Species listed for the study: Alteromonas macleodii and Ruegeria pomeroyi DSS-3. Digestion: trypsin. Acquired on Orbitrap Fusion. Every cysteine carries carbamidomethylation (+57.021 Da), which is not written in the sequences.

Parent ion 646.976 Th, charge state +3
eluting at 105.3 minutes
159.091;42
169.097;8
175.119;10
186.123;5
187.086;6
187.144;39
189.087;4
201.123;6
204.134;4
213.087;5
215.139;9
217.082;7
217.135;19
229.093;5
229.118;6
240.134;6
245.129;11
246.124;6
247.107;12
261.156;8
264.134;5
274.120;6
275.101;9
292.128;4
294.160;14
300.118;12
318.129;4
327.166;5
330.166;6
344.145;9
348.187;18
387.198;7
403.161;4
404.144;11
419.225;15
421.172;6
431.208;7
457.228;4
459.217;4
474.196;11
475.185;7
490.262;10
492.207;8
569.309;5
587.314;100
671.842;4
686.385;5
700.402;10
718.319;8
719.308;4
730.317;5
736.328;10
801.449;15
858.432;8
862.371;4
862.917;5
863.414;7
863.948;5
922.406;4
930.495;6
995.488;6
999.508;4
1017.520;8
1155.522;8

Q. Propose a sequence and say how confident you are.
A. QYEAPFWSETLPAASGGK (99%)

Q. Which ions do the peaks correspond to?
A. 204.134: y2 +GK; 261.156: y3 +G; 348.187: y4 +S; 419.225: y5 +A; 490.262: y6 +A; 587.314: y7 +P; 294.160: y7²⁺; 700.402: y8 +L; 801.449: y9 +T; 930.495: y10 +E; 1017.520: y11 +S; 292.128: b2 +QY; 421.172: b3 +E; 492.207: b4 +A; 736.328: b6 +PF; 922.406: b7 +W; 186.123: y2-H2O; 569.309: y7-H2O; 999.508: y11-H2O; 274.120: b2-H2O; 275.101: b2-NH3; 403.161: b3-H2O; 404.144: b3-NH3; 474.196: b4-H2O; 475.185: b4-NH3; 718.319: b6-H2O; 719.308: b6-NH3; 264.134: a2; 169.097: internal AP; 187.144: internal TL-CO; 189.087: internal SE-CO; 215.139: internal TL; 217.082: internal SE; 217.135: internal PF-CO; 240.134: internal PAA; 245.129: internal PF; 300.118: internal SET-H2O; 318.129: internal SET; 327.166: internal PAAS; 431.208: internal PFW; 159.091: immonium W

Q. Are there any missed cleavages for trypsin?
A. Zero.